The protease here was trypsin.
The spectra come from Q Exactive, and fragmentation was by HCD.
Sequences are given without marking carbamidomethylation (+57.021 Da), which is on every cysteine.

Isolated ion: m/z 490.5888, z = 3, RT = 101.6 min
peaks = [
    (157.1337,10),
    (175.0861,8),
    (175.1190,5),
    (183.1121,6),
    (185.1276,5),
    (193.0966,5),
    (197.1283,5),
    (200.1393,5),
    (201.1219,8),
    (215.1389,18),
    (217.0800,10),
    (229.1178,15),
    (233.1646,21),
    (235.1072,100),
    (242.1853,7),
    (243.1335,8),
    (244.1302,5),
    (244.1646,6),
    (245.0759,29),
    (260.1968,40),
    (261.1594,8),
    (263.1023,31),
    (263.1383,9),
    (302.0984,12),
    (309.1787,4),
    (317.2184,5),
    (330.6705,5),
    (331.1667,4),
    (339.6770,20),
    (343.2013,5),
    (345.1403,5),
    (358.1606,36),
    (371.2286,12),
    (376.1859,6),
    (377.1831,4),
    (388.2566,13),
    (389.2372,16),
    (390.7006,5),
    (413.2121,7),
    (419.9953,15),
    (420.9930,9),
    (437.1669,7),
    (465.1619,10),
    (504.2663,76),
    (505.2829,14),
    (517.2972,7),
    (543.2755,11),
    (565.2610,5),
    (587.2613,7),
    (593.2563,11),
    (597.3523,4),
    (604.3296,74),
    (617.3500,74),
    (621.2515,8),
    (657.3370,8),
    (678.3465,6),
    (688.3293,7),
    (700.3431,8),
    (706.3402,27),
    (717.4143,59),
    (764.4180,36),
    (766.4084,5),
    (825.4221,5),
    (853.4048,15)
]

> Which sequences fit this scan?
LKDEGYFIDEIK - 0.99

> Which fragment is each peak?
y2 = 260.1968, y3 = 389.2372, y4 = 504.2663, y5 = 617.3500, y5++ = 309.1787, y6 = 764.4180, b2 = 242.1853, b5 = 543.2755, b6 = 706.3402, b7 = 853.4048, y3-H2O = 371.2286, b5-H2O++ = 263.1383, b6-H2O = 688.3293, a6 = 678.3465, DEG internal = 302.0984, IDE internal = 358.1606, FID internal = 376.1859, DEGY internal = 465.1619

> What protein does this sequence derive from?
Beta lactamase (cphA2, O67103), residues 263 to 274.